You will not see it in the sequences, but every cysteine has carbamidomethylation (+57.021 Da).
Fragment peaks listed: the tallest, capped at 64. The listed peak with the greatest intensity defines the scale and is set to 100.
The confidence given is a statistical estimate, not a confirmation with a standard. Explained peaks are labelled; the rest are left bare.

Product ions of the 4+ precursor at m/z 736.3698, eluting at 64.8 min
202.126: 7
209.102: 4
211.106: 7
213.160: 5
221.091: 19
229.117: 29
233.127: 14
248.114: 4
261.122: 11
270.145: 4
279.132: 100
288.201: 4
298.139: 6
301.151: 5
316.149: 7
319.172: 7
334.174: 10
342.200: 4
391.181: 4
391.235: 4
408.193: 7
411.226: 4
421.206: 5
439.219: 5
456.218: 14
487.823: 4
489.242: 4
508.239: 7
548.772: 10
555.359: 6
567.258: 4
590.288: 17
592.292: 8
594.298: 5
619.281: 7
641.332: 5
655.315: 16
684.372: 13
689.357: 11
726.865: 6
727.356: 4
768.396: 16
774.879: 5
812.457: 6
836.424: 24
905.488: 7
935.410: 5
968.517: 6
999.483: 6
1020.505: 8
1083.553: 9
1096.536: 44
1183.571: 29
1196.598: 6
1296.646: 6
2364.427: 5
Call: none found
Observed mass: 2941.450 Da

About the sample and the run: The sample material stems from Nitrospira moscoviensis. Conditions of this sample: run type: fraction series; strain: M-1; genome: NZ_CP011801.1; material: cells; medium: NOB mineral salts medium with nitrite; setting: membrane bioreactor, steady state; extract: soluble protein fraction, high pH reversed-phase fractionated; fraction: high pH fraction 4. Proteins were cut into peptides with trypsin. The mass spectrometer was Q Exactive.